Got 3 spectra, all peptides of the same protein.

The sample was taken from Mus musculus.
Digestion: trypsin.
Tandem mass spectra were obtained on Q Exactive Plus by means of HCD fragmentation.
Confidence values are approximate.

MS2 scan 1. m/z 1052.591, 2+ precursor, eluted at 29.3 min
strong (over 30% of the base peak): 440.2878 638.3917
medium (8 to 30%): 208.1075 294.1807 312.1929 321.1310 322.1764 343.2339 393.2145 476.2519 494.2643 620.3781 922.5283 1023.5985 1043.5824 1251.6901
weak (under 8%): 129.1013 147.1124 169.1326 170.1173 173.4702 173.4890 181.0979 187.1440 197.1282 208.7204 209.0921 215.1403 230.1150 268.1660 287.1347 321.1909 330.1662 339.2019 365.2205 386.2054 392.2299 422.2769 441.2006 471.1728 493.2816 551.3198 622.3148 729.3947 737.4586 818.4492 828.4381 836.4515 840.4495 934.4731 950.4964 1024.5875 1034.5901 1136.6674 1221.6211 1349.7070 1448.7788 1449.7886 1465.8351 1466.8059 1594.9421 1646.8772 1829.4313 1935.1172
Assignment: QPLATQK(+86.04)DLTGQVPTPPVK, high, 90%
Ions assigned:
147.1124,y1 +K
343.2339,y3 +PV
440.2878,y4 +P
638.3917,y6 +PT
737.4586,y7 +V
922.5283,y9 +GQ
1023.5985,y10 +T
1136.6674,y11 +L
1251.6901,y12 +D
1465.8351,y13 +K(+86.04)
339.2019,b3 +QPL
1466.8059,b13
129.1013,y1-H2O
422.2769,y4-H2O
620.3781,y6-H2O
208.1075,b2-H2O
209.0921,b2-NH3
321.1909,b3-H2O
322.1764,b3-NH3
392.2299,b4-H2O
393.2145,b4-NH3
493.2816,b5-H2O
494.2643,b5-NH3
622.3148,b6-NH3
836.4515,b7-NH3
950.4964,b8-H2O
1349.7070,b12-H2O
1448.7788,b13-H2O
1646.8772,b15-H2O
1043.5824,prec-H2O++
169.1326,internal VP-CO
187.1440,internal LT-CO
197.1282,internal VP
215.1403,internal LT
230.1150,internal TQ
287.1347,internal TGQ
294.1807,internal PPV
330.1662,internal K(+86.04)D
386.2054,internal TGQV
1449.7886,b13-H2O isotope

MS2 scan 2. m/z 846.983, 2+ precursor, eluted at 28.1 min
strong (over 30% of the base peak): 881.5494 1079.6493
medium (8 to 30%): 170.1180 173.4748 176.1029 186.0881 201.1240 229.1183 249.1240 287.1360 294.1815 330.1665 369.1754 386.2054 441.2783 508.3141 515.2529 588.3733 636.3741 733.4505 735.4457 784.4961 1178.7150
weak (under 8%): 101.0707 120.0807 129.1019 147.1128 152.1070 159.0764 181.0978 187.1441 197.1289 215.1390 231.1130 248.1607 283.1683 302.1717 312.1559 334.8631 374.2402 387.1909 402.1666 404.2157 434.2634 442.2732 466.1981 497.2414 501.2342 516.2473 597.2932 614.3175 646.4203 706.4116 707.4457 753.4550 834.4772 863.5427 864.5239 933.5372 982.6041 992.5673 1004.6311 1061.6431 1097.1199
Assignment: DLTGQVPTPPVK(+86.04)QVK, high, 90%
Ions assigned:
147.1128,y1 +K
374.2402,y3 +QV
588.3733,y4 +K(+86.04)
784.4961,y6 +PV
881.5494,y7 +P
441.2783,y7++
982.6041,y8 +T
1079.6493,y9 +P
1178.7150,y10 +V
229.1183,b2 +DL
330.1665,b3 +T
387.1909,b4 +G
515.2529,b5 +Q
614.3175,b6 +V
129.1019,y1-H2O
864.5239,y7-NH3
1061.6431,y9-H2O
312.1559,b3-H2O
369.1754,b4-H2O
497.2414,b5-H2O
597.2932,b6-NH3
201.1240,a2
302.1717,a3
159.0764,internal TG
186.0881,internal GQ
187.1441,internal LT-CO
197.1289,internal VP
215.1390,internal LT
287.1360,internal TGQ
294.1815,internal PPV
386.2054,internal TGQV
508.3141,internal PPVK(+86.04)
636.3741,internal PPVK(+86.04)Q
706.4116,internal PTPPVK(+86.04)
735.4457,internal PPVK(+86.04)QV
101.0707,imm Q

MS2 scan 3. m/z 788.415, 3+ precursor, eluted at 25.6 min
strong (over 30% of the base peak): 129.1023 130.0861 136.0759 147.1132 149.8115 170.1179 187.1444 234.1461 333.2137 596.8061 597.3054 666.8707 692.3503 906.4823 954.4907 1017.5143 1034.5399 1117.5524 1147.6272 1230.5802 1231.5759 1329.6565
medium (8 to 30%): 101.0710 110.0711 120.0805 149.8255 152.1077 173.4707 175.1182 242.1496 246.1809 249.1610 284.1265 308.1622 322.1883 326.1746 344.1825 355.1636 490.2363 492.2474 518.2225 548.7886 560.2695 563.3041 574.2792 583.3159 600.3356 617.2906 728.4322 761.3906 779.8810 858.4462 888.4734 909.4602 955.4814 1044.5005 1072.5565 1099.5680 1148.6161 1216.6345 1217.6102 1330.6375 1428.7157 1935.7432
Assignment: LKETQPGEAYVIQK(+86.04)ETEVSK, high, 90%
Ions assigned:
147.1132,y1 +K
234.1461,y2 +S
333.2137,y3 +V
563.3041,y5 +TE
692.3503,y6 +E
906.4823,y7 +K(+86.04)
1034.5399,y8 +Q
1147.6272,y9 +I
600.3356,b5
954.4907,b9
1117.5524,b10 +Y
1216.6345,b11 +V
129.1023,y1-H2O
130.0861,y1-NH3
888.4734,y7-H2O
1017.5143,y8-NH3
583.3159,b5-NH3
284.1265,internal PGE
355.1636,internal PGEA
518.2225,internal PGEAY
617.2906,internal PGEAYV
101.0710,imm Q
136.0759,imm Y

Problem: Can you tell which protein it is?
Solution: Microtubule-associated protein 1B (Map1b, P14873).